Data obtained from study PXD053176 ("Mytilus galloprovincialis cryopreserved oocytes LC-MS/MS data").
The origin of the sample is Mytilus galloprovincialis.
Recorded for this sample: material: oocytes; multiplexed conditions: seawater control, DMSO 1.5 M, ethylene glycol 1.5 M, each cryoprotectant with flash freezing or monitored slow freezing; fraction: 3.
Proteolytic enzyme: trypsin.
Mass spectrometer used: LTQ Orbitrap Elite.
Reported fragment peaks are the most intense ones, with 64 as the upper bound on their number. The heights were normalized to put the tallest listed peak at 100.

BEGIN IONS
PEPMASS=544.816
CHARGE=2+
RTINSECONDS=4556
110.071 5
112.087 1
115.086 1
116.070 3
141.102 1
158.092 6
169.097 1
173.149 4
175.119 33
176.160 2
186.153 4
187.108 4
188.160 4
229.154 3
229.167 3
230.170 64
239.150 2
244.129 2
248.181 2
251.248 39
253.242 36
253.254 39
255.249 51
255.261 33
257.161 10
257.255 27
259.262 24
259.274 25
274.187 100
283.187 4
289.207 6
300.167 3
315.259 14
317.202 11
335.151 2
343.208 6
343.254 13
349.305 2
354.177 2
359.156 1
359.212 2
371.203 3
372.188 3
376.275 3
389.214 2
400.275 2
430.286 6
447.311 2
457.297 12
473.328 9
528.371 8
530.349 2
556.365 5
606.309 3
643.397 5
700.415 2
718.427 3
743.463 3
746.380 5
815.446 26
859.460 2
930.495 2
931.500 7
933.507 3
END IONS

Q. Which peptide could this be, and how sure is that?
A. (tmt)-IGGVSGN(deam)VR
Confidence: 99%

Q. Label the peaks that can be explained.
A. [(112.087, "imm. R-NH3"), (158.092, "y1-NH3"), (175.119, "y1"), (230.170, "whole tag"), (244.129, "int(GVS)"), (257.161, "y2-NH3"), (274.187, "y2"), (315.259, "a1"), (343.254, "b1"), (359.156, "int(VSGN(deam))"), (371.203, "y3-H2O"), (372.188, "y3-NH3"), (389.214, "y3"), (400.275, "b2"), (457.297, "b3"), (528.371, "a4"), (556.365, "b4"), (643.397, "b5"), (700.415, "b6"), (746.380, "y8"), (815.446, "b7")]

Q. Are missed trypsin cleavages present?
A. None present.

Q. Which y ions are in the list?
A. y1, y2, y3 and y8.